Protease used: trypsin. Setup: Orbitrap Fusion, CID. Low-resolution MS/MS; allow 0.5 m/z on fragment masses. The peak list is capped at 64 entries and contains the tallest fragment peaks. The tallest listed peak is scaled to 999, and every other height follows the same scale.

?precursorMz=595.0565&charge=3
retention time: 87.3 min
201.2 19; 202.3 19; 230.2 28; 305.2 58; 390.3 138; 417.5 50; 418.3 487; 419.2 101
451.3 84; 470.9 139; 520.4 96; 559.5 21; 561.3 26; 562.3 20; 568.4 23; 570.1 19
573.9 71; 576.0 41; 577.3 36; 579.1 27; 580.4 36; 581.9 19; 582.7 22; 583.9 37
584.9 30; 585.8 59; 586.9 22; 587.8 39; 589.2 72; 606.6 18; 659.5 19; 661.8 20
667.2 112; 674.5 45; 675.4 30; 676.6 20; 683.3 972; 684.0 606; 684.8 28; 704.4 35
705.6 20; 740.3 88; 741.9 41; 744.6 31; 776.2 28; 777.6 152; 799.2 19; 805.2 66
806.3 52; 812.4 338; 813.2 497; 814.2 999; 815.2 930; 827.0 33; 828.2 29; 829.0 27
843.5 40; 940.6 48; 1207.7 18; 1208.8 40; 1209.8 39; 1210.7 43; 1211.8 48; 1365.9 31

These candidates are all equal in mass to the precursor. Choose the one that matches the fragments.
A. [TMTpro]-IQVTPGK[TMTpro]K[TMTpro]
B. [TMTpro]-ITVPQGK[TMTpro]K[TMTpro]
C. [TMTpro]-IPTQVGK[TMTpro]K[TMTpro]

Choice C ([TMTpro]-IPTQVGK[TMTpro]K[TMTpro]). In terms of matched b and y ions, the counts are 9 for A, 8 for B and 11 for C.

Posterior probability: 95%
Peak assignments:
mz,ion
451.3,y_1
940.6,y_3
470.9,y_3^2
520.4,y_4^2
1365.9,y_7
683.3,y_7^2
418.3,b_1
744.6,b_4
843.5,b_5
667.2,b_7^2
390.3,a_1 or y_5^3
589.2,precursor-H2O^3
419.2,b_1 iso1